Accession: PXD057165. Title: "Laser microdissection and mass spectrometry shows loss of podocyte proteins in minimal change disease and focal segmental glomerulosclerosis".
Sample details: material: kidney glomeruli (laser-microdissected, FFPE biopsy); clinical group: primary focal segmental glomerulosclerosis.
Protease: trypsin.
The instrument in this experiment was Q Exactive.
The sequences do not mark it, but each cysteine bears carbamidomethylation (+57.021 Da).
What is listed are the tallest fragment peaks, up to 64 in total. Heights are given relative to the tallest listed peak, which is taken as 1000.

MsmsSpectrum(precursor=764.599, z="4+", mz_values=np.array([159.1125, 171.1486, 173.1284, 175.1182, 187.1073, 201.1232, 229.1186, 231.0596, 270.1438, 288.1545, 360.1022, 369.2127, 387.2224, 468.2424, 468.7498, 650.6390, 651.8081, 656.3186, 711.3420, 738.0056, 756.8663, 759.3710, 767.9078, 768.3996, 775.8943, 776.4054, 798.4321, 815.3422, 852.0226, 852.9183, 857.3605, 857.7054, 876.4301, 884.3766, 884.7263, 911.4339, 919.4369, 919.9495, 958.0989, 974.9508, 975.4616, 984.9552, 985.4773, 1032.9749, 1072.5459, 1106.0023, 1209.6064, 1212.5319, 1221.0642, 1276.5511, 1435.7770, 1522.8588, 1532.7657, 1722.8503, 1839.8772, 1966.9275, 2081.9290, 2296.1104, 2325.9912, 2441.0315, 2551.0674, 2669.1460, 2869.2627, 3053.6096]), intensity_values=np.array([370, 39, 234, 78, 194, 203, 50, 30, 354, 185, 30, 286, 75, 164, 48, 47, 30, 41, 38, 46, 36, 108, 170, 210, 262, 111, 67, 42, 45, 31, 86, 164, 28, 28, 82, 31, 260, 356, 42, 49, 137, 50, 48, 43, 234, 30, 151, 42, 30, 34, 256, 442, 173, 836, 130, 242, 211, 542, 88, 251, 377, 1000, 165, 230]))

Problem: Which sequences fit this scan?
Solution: SVTVVEDDEDEDGDDLLHHHHVSGSRR - 99%

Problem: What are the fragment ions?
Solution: 159.11: a(2), 173.13: internal VT-CO, 175.12: y(1), 187.11: b(2), 201.12: internal VT, 229.12: internal VE, 231.06: internal DD, 270.14: b(3)-H2O, 288.15: b(3), 360.10: internal EDD, 369.21: b(4)-H2O, 387.22: b(4), 468.24: y(8)^2, 656.32: y(17)^3, 775.89: y(13)^2, 798.43: y(7), 852.92: y(15)-H2O^2, 857.36: y(22)^3, 919.44: y(16)^2, 974.95: y(17)-H2O^2, 975.46: y(17)-NH3^2, 1032.97: y(18)-NH3^2, 1072.55: y(9), 1106.00: y(19)^2, 1209.61: y(10), 1276.55: y(22)-H2O^2, 1435.78: y(12), 1532.77: y(13)-H2O, 1722.85: y(15), 1966.93: y(17), 2081.93: y(18), 2325.99: y(20), 2441.03: y(21), 2669.15: y(23), 2869.26: y(25)